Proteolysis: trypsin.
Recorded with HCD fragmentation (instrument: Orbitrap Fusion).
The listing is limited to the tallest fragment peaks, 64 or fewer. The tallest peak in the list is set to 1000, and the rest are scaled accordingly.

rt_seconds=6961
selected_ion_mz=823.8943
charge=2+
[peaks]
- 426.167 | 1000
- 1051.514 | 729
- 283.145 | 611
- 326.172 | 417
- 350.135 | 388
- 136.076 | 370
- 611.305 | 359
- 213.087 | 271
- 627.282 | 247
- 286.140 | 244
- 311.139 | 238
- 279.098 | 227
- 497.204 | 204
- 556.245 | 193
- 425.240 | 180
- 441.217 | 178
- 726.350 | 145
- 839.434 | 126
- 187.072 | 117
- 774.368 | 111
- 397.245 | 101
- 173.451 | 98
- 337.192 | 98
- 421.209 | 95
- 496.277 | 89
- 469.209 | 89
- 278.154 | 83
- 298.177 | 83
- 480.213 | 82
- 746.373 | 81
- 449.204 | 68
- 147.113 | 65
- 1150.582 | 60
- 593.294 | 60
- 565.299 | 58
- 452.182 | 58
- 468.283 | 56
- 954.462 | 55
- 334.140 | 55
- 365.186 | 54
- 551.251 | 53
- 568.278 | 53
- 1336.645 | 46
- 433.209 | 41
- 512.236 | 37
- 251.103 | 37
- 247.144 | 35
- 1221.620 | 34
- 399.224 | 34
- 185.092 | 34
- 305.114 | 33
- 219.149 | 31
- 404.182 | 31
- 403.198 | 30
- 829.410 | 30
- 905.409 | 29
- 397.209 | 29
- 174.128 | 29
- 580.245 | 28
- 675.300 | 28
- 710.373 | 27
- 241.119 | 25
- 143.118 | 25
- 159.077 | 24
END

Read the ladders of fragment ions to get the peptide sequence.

From precursor m/z 823.8943 and charge 2+, the neutral mass comes to 1645.774 Da.

y ladder from the C-terminus, baseline water + proton = 19.018:
y1 147.113: +128.095 = K
y2 278.154: +131.041 = M
y3 441.217: +163.063 = Y
y4 556.245: +115.028 = D
y5 627.282: +71.037 = A
y6 726.350: +99.068 = V
y7 839.434: +113.084 = L/I
y8 954.462: +115.028 = D
y9 1051.514: +97.052 = P
y10 1150.582: +99.068 = V
y11 1221.620: +71.038 = A
y12 1336.645: +115.025 = D
Delta mass, final y ion to intact peptide (MH+): 310.14 = possibly F + Y (order not shown)

Start at 1.007 (a proton) and follow the b series from the N-terminus:
b2 311.139: +310.132 = possibly F + Y (order not shown)
b3 426.167: +115.028 = D
b4 497.204: +71.037 = A

These singly charged ions give only part of the sequence: <310.132>DAVPDLVADYMK. Read L as L or I.

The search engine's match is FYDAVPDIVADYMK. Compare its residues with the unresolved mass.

310.132: FY, 310.132 by calculation
The whole peptide comes to 1645.770 Da, against 1645.774 measured.

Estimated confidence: 99%
Interpreted peaks:
136.076	imm. Y
147.113	y1
159.077	internal DA-CO
185.092	internal PD-CO
187.072	internal DA
213.087	internal PD
251.103	internal YD-CO
278.154	y2
279.098	internal YD
283.145	a2
286.140	internal DAV
311.139	b2
326.172	internal PDI
350.135	internal YDA
399.224	internal DIVA
425.240	internal VPDI
426.167	b3
441.217	y3
449.204	internal YDAV
469.209	a4
496.277	internal PDIVA
497.204	b4
556.245	y4
611.305	internal PDIVAD
627.282	y5
726.350	y6
839.434	y7
954.462	y8
1051.514	y9
1150.582	y10
1221.620	y11
1336.645	y12